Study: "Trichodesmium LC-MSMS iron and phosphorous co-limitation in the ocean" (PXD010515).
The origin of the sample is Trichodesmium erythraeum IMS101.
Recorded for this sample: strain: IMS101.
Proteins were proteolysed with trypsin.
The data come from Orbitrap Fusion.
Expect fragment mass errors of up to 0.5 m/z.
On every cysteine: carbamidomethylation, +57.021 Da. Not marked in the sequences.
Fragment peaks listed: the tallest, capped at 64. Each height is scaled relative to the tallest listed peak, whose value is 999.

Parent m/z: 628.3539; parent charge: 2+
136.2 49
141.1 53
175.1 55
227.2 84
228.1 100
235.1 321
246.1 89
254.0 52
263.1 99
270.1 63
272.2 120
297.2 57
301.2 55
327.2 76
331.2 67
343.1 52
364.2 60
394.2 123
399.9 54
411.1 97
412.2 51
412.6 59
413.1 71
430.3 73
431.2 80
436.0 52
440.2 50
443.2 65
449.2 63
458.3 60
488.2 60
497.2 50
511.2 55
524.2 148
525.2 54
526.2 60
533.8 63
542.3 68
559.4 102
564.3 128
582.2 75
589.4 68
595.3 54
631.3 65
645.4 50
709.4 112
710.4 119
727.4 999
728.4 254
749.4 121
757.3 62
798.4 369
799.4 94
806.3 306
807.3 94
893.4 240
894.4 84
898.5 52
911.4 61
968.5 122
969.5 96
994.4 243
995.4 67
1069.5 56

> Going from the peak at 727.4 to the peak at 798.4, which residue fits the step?
With a residue mass of 71.0, alanine (A) matches the gap of 71.0.

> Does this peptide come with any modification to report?
Nope.

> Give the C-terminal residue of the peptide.
Lysine, i.e. K.

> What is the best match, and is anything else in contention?
VSTGLAPAQNLGK
Match confidence: 99%

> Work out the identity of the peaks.
431.2: y_4; 559.4: y_5; 727.4: y_7; 364.2: y_7^2; 798.4: y_8; 399.9: y_8^2; 968.5: y_10; 1069.5: y_11; 458.3: b_5; 542.3: y_5-NH3; 709.4: y_7-H2O; 710.4: y_7-NH3; 270.1: b_3-H2O; 327.2: b_4-H2O; 440.2: b_5-H2O; 511.2: b_6-H2O; 430.3: a_5; 728.4: y_7 isotope; 799.4: y_8 isotope; 969.5: y_10 isotope

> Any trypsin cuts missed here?
Missed cleavages: none.

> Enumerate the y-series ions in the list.
y4, y5, y7, y8, y10 and y11.

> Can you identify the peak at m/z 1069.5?
The peak at m/z 1069.5 is the ion y_11, which here means the last 11 residues (TGLAPAQNLGK), charge 1+.